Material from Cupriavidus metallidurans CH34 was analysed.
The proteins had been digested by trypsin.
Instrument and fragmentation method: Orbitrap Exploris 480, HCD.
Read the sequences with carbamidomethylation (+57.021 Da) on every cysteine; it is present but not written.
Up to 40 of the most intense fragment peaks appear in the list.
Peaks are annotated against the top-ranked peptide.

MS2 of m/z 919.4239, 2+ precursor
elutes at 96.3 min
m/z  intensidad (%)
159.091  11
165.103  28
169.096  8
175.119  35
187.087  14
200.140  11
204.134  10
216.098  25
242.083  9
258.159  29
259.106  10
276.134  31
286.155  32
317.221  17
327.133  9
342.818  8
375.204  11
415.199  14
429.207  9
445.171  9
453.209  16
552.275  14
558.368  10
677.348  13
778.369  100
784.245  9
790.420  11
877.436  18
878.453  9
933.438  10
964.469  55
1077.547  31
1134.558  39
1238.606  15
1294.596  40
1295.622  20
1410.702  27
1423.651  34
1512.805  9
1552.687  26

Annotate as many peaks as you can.
159.091 imm. W | 175.119 y1 | 258.159 a2 | 286.155 b2 | 415.199 b3 | 445.171 int. WEE | 453.209 y3 | 552.275 y4 | 778.369 y6 | 877.436 y7 | 964.469 y8 | 1077.547 y9 | 1294.596 y11 | 1423.651 y12 | 1552.687 y13

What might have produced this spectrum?
VWEEGCLSVPEVYDR, probability 99%
Probably co-isolated: NTNVYLGSAELAAICSR (2+, m/z 919.96): 216.098 b2 | 429.207 b4 | 790.420 y7 | 1134.558 y11 | 1410.702 y13